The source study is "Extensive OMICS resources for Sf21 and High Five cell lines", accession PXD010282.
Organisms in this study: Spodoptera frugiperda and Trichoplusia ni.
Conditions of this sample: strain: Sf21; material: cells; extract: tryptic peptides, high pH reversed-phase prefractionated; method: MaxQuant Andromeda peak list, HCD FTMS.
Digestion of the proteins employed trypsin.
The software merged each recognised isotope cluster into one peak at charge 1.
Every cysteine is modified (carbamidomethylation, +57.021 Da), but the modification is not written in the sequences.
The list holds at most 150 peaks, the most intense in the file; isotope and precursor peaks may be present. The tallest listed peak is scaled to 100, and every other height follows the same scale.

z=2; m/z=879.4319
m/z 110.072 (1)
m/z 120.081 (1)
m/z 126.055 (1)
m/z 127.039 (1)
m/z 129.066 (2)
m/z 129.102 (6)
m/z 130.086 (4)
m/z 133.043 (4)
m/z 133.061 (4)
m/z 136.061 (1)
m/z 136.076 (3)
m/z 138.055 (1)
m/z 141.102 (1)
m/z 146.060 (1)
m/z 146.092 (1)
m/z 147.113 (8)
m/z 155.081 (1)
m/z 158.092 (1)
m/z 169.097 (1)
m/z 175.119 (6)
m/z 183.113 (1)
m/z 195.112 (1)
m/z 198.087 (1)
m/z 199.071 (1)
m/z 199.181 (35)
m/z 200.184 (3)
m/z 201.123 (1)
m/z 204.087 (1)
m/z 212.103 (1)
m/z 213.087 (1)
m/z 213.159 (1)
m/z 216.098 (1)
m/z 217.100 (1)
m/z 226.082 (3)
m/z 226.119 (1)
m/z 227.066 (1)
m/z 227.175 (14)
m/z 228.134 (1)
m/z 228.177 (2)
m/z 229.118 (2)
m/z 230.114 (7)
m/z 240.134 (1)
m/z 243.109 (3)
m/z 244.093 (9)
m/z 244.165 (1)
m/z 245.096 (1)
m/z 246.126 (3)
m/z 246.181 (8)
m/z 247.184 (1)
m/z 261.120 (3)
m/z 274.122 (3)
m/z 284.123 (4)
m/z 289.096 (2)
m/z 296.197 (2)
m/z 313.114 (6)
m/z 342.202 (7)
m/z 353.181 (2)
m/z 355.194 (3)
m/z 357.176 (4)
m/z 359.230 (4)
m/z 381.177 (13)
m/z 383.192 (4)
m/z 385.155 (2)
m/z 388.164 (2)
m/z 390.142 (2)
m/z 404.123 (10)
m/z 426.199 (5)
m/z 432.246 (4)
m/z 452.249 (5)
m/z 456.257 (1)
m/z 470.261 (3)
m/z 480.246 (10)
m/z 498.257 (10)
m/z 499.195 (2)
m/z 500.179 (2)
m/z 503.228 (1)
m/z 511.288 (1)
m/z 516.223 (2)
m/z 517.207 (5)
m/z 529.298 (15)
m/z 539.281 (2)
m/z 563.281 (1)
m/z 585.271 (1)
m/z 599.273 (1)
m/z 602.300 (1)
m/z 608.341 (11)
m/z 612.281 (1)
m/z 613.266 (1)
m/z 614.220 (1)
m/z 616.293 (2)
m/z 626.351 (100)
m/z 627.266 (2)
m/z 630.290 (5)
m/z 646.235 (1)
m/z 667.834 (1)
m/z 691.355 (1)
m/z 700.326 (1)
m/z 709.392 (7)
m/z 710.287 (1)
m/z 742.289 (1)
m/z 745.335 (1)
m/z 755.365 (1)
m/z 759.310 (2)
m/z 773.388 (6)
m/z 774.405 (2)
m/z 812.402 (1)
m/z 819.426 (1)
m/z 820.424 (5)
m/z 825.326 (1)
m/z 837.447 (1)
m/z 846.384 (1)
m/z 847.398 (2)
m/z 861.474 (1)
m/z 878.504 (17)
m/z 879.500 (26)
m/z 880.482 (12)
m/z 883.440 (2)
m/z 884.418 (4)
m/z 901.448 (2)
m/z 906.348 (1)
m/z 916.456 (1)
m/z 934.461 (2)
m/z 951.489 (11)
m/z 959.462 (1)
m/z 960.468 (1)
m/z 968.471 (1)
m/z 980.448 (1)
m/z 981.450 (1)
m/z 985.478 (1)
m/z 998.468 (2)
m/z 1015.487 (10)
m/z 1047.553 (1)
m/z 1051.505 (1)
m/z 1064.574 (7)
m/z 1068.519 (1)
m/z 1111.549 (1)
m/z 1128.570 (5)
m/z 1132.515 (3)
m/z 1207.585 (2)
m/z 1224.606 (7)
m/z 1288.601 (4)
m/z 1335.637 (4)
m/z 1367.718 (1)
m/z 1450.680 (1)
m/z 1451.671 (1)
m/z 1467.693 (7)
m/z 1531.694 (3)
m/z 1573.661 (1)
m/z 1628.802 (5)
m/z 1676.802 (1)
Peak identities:
y1: 147.11
y2: 246.18
y4: 432.25
y5: 529.30
y6: 626.35
y7: 773.39
y8: 901.45
y9: 1015.49
y10: 1128.57
y11: 1288.60
y13: 1531.69
b2: 227.18
b3: 342.20
b4: 470.26
b5: 630.29
b8: 985.48
b9: 1132.52
y1-H2O: 129.10
y1-NH3: 130.09
y5-H2O: 511.29
y6-H2O: 608.34
y7-CH4SO: 709.39
y8-CH4SO: 837.45
y8-H2O: 883.44
y8-NH3: 884.42
y9-CH4SO: 951.49
y9-NH3: 998.47
y10-CH4SO: 1064.57
y10-NH3: 1111.55
y11-CH4SO: 1224.61
y12-NH3(2+): 700.33
y13-CH4SO: 1467.69
b4-H2O: 452.25
b5-H2O: 612.28
b5-NH3: 613.27
b9-CH4SO: 1068.52
a2: 199.18
a5: 602.30
int(PG): 155.08
int(PP): 195.11
int(ID-CO): 201.12
int(DQ-CO): 216.10
int(M(ox)P-CO): 217.10
int(LN): 228.13
int(ID): 229.12
int(NQ): 243.11
int(DQ): 244.09
int(M(ox)P): 245.10
int(CL-CO): 246.13
int(CL): 274.12
int(PGE): 284.12
int(QC): 289.10
int(IDQ): 357.18
int(PPGE): 381.18
int(PGEV): 383.19
int(CLN): 388.16
int(NQM(ox)): 390.14
int(DQC): 404.12
int(PPGEV): 480.25
int(LNQM(ox)): 503.23
int(QCLN): 516.22
int(IDQC): 517.21
imm C(cam): 133.04
a2 13C: 200.18
b2 13C: 228.18
y2 13C: 247.18
Top hit: IIDQCLNQM(ox)PPGEVK, almost certain, 99%
Modifications: oxidation on M9
Explained intensity: 68%
Bond coverage: 12 of 14
Order taken from the database: G12-E13